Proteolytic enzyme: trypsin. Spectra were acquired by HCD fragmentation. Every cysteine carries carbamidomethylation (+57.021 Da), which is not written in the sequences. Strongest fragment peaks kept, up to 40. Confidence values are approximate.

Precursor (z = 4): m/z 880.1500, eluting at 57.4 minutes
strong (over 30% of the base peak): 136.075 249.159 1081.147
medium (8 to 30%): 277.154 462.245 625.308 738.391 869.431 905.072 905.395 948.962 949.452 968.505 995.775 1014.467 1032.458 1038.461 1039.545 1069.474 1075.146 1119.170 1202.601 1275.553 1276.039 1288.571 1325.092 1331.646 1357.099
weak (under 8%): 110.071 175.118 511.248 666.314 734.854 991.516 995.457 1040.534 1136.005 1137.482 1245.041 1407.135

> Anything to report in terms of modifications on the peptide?
No modifications to list.

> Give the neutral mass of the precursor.
It comes to 3516.571 Da, via (m/z − 1.00728) × 4.

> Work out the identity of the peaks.
110.07 is imm(H) | 136.08 is imm(Y) | 175.12 is y1 | 249.16 is a2 | 277.15 is b2 | 462.25 is y3 | 625.31 is y4 | 666.31 is y10 2+ | 734.85 is y11 2+ | 738.39 is y5 | 869.43 is y6 | 905.07 is y22 3+ | 948.96 is y15 2+ | 968.51 is y7 | 995.46 is y25 3+ | 1014.47 is y16 2+ | 1039.55 is y8 | 1081.15 is y27 3+ | 1136.01 is y18 2+ | 1202.60 is y9 | 1245.04 is y20 2+ | 1275.55 is b22 2+ | 1288.57 is y21 2+ | 1325.09 is b23 2+ | 1331.65 is y10 | 1357.10 is y22 2+

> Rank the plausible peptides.
YIEQATVHSSMNEMLEEGHEYAVMLYTWR, very high, 99%

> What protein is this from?
Cytoplasmic FMR1-interacting protein 2 (CYFIP2, Q96F07), residues 59 to 87.